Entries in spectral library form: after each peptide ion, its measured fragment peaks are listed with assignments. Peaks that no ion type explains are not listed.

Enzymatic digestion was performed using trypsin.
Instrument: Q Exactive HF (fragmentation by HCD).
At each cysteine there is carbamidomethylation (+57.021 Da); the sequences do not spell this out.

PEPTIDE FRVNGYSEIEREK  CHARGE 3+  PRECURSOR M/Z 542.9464
102.055 19 E immonium
120.081 13 F immonium
129.102 10 y1-H2O
130.086 13 y1-NH3
136.076 100 Y immonium
147.113 12 y1
217.082 9 internal-SE
287.150 9 b2-NH3
337.694 15 y5++
432.256 14 y3
445.734 11 y7++
517.288 8 b4
546.316 10 a5
561.299 44 y4
574.309 76 b5
674.383 51 y5
709.377 27 a6
737.372 34 b6
785.415 12 y6-H2O
803.425 35 y6
806.393 16 b7-H2O
824.403 16 b7
872.447 11 y7-H2O
890.456 55 y7
925.447 11 a8
935.440 10 b8-H2O
953.445 23 b8
How sure: near certain

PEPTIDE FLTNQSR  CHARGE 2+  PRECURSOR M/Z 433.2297
101.071 2 Q immonium
120.081 100 F immonium
158.092 5 y1-NH3
175.119 20 y1
187.144 2 internal-LT-CO
215.139 2 internal-LT
216.098 2 internal-TN
233.165 48 a2
245.124 1 y2-NH3
261.159 8 b2
262.150 5 y2
344.156 2 internal-TNQ
350.691 4 y6-H2O++
373.182 2 y3-NH3
390.210 4 y3
424.224 2 p-H2O++
487.225 3 y4-NH3
504.252 16 y4
588.271 5 y5-NH3
605.300 88 y5
700.374 6 y6-H2O
718.384 16 y6
How sure: near certain

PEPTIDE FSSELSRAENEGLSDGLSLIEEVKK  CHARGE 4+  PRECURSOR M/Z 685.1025
102.055 3 E immonium
120.080 100 F immonium
129.102 14 y1-H2O
130.086 5 y1-NH3
147.112 5 y1
173.128 9 internal-LS-CO
189.086 3 internal-SE-CO
201.122 5 internal-LS
207.112 26 a2
215.138 5 internal-EL-CO
217.081 5 internal-SE
217.096 5 b2-H2O
235.106 11 b2
243.133 3 internal-EL
260.086 5 internal-SDG
275.206 7 y2
304.128 4 b3-H2O
374.274 3 y3
473.282 4 y8++
503.316 4 y4
558.335 3 y10++
632.359 12 y5
659.361 4 y12++
745.442 16 y6
858.526 10 y7
945.557 24 y8
1115.663 6 y10
1230.692 5 y11
1317.721 8 y12
How sure: near certain